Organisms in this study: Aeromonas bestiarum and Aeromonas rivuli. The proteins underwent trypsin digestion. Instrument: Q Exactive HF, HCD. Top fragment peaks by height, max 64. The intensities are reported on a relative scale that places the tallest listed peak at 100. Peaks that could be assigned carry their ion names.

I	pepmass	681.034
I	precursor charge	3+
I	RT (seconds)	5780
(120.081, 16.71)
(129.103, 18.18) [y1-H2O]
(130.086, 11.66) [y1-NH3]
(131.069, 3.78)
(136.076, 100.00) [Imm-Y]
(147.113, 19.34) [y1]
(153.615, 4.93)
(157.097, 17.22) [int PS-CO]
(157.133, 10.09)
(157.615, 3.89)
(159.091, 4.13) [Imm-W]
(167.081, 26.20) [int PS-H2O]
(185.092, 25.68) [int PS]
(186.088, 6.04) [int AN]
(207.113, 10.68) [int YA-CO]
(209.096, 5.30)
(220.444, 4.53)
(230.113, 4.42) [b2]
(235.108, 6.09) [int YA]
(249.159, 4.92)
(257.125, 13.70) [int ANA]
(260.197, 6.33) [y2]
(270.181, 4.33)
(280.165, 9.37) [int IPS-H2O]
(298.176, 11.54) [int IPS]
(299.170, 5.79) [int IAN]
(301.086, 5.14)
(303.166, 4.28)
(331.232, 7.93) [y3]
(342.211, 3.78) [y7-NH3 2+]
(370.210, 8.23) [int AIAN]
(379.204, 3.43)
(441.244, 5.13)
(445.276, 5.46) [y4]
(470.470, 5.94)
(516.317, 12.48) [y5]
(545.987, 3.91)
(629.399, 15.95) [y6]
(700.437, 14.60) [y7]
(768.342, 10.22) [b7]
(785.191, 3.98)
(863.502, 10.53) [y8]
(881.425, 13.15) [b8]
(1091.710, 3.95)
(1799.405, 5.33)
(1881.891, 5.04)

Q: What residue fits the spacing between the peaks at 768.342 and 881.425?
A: That is a gap of 113.083, so it matches leucine or isoleucine (L/I) (residue mass 113.084).

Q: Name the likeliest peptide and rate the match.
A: TQSWHGAIPSLYAIANALK 99%

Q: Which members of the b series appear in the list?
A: b2, b7 and b8.